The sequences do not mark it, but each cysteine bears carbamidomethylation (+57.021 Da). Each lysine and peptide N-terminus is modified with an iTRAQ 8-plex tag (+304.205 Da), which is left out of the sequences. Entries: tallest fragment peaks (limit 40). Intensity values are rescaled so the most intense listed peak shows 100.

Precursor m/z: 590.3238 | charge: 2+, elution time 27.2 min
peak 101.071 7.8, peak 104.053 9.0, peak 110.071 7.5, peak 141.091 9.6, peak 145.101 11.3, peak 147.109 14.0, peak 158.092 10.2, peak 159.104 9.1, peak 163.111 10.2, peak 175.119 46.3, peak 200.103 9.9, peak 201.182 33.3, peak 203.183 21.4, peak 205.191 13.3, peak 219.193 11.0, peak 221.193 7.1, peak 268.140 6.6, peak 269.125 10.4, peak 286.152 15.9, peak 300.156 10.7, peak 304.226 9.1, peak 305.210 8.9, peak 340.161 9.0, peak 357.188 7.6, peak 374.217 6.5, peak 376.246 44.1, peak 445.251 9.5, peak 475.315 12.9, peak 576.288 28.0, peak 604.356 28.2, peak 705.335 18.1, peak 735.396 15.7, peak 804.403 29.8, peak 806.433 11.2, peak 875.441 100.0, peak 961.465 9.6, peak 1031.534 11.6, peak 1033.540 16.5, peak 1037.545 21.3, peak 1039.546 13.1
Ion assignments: 175.12 = y1 | 374.22 = y3 | 445.25 = y4 | 576.29 = y5 | 705.34 = y6 | 804.40 = y7 | 376.25 = b1 | 475.32 = b2 | 604.36 = b3 | 735.40 = b4 | 806.43 = b5 | 158.09 = y1-NH3 | 286.15 = y2-NH3 | 357.19 = y3-NH3 | 200.10 = internal AQ | 101.07 = Imm-Q | 104.05 = Imm-M | 305.21 = cleaved tag
Candidate: AVEMAAQR, 99%
PTMs: only the fixed ones | Elemental formula: C42[13C]7H86N15[15N]O15S | Monoisotopic mass: 1178.6384 Da | Error: -4.6 ppm | Backbone bonds with an ion: 6 of 7 | Observed mass: 1178.633 Da | Residues whose order the peaks leave open: A6-Q7

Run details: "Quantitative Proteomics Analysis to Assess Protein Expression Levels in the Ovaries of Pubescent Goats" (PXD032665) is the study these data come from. Organism of origin: Capra hircus. Sample details: strain: Anhui white goat; material: ovary; itraq mix: prepubertal and pubertal ovaries. The proteins underwent trypsin digestion. Mass spectrometer used: Q Exactive HF.